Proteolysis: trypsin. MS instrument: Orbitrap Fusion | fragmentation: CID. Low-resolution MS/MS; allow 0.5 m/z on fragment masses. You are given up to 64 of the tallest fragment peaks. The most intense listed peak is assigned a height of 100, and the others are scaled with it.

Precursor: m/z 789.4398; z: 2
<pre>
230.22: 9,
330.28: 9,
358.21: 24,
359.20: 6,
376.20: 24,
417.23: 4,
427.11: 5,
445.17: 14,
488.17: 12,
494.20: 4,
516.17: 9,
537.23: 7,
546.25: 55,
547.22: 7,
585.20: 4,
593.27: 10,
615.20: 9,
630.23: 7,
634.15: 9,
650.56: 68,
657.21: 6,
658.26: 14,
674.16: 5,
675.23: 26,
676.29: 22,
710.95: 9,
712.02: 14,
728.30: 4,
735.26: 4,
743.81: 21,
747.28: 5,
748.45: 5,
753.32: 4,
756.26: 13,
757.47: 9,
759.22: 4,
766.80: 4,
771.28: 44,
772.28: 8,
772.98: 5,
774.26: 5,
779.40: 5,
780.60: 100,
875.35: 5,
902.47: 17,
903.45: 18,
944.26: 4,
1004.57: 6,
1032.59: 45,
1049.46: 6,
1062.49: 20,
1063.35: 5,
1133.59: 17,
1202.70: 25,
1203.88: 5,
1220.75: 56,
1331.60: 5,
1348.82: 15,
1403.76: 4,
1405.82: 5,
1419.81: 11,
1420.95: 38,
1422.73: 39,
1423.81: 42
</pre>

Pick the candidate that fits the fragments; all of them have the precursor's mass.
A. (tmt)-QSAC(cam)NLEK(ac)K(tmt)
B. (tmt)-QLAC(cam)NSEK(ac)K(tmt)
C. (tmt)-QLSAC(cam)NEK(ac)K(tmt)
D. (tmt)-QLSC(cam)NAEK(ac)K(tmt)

(A)

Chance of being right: 99%
Marked peaks: 780.60 [p-H2O^2]; 1220.75 [y8]; 546.25 [y2]; 1032.59 [b7]; 675.23 [y3]; 1202.70 [b8 or y8-H2O]; 358.21 [b1]; 376.20 [y1]; 1062.49 [y6]; 903.45 [b6]; 902.47 [y5]; 1133.59 [y7]; 658.26 [b4-H2O]; 445.17 [b2]; 488.17 [a3]; 516.17 [b3]; 330.28 [a1]; 547.22 [y2 iso1]; 1004.57 [a7]; 875.35 [a6]; 427.11 [b2-H2O]; 1063.35 [y6 iso1]; 417.23 [a2]